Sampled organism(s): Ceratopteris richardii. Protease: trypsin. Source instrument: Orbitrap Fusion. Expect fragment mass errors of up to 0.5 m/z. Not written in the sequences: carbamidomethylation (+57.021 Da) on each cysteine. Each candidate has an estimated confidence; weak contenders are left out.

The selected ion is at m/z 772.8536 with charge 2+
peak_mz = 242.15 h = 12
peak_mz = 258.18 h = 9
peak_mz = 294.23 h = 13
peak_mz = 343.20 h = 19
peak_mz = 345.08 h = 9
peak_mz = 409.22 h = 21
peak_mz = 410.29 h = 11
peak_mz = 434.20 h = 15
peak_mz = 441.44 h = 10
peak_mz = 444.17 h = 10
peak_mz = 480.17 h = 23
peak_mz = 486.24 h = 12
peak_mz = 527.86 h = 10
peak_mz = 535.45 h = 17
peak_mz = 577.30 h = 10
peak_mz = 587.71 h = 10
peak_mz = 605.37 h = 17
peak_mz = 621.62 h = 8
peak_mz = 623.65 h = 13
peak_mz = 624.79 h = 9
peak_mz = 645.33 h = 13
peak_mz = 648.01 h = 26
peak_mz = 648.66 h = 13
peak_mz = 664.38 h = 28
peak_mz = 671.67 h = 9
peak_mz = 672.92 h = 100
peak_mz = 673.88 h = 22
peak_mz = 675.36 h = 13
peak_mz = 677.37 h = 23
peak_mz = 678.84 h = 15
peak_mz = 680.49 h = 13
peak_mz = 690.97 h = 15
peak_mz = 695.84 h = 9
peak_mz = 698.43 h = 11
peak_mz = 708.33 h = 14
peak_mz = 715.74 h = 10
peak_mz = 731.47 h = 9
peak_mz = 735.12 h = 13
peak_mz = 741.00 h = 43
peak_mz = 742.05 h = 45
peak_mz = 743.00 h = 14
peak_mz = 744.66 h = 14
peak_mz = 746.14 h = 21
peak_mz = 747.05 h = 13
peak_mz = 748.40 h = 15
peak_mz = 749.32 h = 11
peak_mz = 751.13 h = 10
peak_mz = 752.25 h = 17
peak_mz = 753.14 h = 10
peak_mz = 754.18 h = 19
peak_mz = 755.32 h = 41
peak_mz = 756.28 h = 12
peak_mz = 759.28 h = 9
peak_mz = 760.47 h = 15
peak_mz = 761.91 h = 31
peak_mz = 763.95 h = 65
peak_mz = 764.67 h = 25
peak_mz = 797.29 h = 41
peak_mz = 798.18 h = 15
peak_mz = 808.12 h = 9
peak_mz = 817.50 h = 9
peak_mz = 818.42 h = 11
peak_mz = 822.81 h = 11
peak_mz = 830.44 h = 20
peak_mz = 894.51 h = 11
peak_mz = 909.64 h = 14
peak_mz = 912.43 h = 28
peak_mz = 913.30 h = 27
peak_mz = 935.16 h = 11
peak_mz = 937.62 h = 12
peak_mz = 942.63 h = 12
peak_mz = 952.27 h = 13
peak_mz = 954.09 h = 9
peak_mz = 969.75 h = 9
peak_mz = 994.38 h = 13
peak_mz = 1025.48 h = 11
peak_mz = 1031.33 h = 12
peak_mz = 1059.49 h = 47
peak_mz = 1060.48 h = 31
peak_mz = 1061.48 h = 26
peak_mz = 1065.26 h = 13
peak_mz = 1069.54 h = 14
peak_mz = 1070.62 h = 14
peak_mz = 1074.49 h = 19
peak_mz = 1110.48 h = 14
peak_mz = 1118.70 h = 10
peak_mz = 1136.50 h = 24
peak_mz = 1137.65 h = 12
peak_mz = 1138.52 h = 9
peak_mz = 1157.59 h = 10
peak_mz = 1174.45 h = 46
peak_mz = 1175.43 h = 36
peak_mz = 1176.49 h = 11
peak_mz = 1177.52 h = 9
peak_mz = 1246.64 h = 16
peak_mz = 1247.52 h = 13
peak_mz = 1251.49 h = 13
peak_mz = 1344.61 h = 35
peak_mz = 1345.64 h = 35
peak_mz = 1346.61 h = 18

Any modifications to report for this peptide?
Modified: yes (oxidation on M9 and oxidation on M13).

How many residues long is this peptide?
The peptide has 14 residues.

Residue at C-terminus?
The residue is lysine (K).

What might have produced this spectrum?
- TVGLDFDGM(ox)LADM(ox)K (0.99)

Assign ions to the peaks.
b3: 258.18
y2: 294.23
a4: 343.20
y3: 409.22
y4: 480.17
b5: 486.24
y10 2+: 587.71
a6: 605.37
y12 2+: 672.92
b7: 748.40
parent-H2O 2+: 763.95
y7: 797.29
y7 M+1: 798.18
y8: 912.43
y9: 1059.49
y9 M+1: 1060.48
b11: 1136.50
b11 M+1: 1137.65
y10: 1174.45
y10 M+1: 1175.43
b12: 1251.49
y12: 1344.61
y12 M+1: 1345.64